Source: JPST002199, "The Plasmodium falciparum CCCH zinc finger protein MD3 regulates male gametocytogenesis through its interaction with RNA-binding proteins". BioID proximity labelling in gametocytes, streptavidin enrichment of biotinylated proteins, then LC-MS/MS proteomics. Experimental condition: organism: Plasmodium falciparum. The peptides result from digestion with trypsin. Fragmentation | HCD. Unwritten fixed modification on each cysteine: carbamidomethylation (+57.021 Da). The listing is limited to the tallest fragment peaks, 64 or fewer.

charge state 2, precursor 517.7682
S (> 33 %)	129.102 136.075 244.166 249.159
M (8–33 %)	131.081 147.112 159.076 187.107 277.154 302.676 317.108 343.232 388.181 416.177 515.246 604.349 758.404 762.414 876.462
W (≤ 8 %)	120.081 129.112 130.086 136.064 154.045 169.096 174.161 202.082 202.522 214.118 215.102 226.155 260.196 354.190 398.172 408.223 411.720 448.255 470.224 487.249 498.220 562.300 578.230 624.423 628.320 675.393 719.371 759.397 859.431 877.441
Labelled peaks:
129.10  y1-18
130.09  y1-17
131.08  a2
147.11  y1
159.08  b2
260.20  y2
448.26  y4
562.30  y5
675.39  y6
762.41  y7
859.43  y8-17
876.46  y8
Potential peptides:
1) SANSINGMIK [secure, 99%]
PTMs: none
Molecular formula: C42H75N13O15S
Calculated mass: 1033.5226 Da
Matched intensity: 22%
Bond coverage: 7 of 9
Observed mass: 1033.522 Da
Order taken from the database: S1-A2, G7-M8